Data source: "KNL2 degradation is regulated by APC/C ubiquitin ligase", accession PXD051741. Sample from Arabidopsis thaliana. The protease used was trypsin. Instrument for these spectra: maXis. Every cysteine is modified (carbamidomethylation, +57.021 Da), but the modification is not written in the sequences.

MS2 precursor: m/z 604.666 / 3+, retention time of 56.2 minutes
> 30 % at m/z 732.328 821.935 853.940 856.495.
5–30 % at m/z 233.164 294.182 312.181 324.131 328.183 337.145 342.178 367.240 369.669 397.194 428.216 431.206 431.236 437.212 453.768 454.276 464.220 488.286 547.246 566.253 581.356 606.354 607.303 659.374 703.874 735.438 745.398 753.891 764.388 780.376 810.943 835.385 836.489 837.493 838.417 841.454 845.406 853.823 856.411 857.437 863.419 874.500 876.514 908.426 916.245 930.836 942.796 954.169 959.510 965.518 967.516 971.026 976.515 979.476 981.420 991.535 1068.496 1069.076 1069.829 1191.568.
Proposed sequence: ADHIEPSLITFNTLLK
Probability correct: 0.90
Mods: none; Share of listed intensity explained: 15%; Cleavages seen: 6 of 15; Precursor neutral mass: 1810.976 Da
Peaks accounted for: y6 (735.44); y7 (836.49); b3 (324.13); b4 (437.21); b5 (566.25); b8 (863.42); b9 (976.52); b7-18 (732.33); b8-18 (845.41)